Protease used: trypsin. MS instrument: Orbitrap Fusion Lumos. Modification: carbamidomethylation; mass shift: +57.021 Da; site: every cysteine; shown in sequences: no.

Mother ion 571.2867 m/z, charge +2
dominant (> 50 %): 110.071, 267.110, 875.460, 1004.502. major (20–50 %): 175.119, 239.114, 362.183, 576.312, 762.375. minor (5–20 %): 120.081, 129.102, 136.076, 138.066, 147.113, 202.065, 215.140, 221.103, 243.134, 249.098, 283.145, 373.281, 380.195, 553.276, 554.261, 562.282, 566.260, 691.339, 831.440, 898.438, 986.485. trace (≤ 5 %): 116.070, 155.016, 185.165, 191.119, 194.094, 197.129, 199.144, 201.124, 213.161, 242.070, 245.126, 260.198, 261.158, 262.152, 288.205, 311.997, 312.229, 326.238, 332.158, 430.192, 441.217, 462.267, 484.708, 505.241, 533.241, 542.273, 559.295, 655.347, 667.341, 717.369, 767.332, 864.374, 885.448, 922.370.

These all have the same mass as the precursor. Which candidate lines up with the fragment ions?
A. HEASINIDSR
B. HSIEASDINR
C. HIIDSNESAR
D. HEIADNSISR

D, sequence HEIADNSISR. Count the b and y ions that match: 5 for A, 2 for B, 3 for C and 12 for D.

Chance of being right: 99%
Assigned peaks: {"y1": 175.119, "y2": 262.152, "y4": 462.267, "y5": 576.312, "y6": 691.339, "y7": 762.375, "y8": 875.460, "y9": 1004.502, "b2": 267.110, "b3": 380.195, "b5": 566.260, "b7": 767.332, "y2-NH3": 245.126, "y9-H2O": 986.485, "b2-H2O": 249.098, "b3-H2O": 362.183, "a2": 239.114, "precursor-H2O^2+": 562.282, "internal SI": 201.124, "internal EI-CO": 215.140, "internal EI": 243.134, "internal DNSI": 430.192, "imm(H)": 110.071}